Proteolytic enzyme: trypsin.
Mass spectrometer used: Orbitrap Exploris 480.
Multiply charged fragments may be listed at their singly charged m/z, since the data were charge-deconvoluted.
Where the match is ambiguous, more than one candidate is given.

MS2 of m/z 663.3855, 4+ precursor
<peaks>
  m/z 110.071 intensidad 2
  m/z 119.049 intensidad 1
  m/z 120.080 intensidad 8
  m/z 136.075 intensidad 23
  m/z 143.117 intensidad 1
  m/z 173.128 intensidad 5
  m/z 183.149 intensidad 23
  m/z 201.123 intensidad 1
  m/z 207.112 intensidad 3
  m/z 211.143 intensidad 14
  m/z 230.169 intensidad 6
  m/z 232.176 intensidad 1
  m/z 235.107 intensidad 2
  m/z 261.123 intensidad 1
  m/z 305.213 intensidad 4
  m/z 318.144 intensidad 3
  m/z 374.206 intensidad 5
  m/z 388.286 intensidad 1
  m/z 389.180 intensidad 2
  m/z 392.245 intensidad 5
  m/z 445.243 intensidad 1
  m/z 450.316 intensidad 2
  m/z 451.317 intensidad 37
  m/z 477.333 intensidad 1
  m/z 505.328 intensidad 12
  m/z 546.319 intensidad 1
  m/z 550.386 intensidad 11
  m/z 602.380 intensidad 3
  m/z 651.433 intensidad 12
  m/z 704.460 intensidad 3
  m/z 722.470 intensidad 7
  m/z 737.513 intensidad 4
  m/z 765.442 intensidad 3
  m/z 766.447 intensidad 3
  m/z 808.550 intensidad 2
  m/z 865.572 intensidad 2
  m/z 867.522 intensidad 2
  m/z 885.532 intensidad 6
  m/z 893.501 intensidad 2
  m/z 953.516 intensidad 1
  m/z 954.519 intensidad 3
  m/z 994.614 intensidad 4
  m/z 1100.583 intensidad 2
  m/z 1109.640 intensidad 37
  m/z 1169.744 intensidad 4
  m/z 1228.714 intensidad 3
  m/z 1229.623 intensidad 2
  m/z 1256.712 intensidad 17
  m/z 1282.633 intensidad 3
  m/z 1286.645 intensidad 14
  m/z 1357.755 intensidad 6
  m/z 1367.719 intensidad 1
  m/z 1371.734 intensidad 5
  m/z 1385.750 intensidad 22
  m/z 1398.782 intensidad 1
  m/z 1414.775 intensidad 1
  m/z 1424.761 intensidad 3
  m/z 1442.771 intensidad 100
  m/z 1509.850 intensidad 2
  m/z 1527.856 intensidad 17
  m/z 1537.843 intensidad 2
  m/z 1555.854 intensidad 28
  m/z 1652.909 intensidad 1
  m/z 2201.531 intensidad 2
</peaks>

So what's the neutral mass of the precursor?
Result 2649.513 Da; calc: (m/z − 1.00728) × 4.

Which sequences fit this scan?
- (tmtpro)-K(tmtpro)AGEDFEGIPIYATVK(tmtpro) (confidence 99%)

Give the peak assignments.
451.317: y1
550.386: y2
651.433: y3
722.470: y4
885.532: y5
737.513: b1
808.550: b2
865.572: b3
994.614: b4
1109.640: b5
1256.712: b6
1385.750: b7
1442.771: b8
1555.854: b9
1652.909: b10
704.460: y4-H2O
867.522: y5-H2O
546.319: b5-H2O 2+
1424.761: b8-H2O
1537.843: b9-H2O
1228.714: a6
1357.755: a7
1414.775: a8
1527.856: a9
173.128: int(TV-CO)
183.149: int(IP-CO)
201.123: int(TV)
207.112: int(YA-CO)
211.143: int(IP)
235.107: int(YA)
374.206: int(PIY)
445.243: int(PIYA)
120.080: imm. F
136.075: imm. Y
305.213: intact tag

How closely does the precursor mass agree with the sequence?
The deviation from the calculated m/z of 663.3873 is -2.7 ppm.

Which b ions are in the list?
b1, b2, b3, b4, b5, b6, b7, b8, b9 and b10.

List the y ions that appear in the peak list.
y1, y2, y3, y4 and y5.